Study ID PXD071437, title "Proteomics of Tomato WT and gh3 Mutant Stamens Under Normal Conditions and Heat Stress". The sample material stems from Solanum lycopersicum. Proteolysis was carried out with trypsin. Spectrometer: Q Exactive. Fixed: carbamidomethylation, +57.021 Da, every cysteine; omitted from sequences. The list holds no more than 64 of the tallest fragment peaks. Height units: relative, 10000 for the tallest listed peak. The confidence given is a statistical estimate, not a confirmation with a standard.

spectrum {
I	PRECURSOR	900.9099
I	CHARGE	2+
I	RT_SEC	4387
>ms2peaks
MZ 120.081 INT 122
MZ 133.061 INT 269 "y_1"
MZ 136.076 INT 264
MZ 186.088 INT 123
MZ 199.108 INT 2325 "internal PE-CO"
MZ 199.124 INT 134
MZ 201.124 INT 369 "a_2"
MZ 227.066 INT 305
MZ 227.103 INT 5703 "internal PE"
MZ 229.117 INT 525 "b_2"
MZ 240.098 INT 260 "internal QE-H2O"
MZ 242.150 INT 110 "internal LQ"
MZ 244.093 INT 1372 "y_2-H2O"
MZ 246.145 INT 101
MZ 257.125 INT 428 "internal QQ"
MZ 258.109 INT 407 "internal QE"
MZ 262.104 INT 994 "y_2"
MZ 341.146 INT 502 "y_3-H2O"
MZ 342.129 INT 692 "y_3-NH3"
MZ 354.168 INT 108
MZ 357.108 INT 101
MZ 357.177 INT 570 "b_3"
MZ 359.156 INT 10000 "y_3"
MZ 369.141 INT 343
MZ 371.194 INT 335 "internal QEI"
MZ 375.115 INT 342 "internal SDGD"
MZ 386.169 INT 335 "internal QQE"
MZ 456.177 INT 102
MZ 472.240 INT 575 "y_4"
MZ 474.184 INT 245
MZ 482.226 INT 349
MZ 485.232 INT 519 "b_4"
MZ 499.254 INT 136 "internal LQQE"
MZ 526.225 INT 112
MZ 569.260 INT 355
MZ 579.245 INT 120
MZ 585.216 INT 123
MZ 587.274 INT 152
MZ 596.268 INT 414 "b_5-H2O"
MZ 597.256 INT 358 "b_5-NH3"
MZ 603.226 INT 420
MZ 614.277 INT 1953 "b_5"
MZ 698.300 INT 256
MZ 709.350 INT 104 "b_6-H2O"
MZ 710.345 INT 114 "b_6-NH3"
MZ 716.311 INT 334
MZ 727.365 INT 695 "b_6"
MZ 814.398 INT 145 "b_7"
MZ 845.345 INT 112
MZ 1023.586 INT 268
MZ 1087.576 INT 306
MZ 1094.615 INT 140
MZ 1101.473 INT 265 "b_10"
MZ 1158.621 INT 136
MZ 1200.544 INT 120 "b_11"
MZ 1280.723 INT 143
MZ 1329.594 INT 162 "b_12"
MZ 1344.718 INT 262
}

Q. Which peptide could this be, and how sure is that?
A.
1) DLQQEISDGDVEIPEN (prob. 99%)

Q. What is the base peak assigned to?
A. m/z 359.156 = y_3; the last 3 residues (PEN), charge 1+.

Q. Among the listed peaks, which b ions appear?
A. b2, b3, b4, b5, b6, b7, b10, b11 and b12.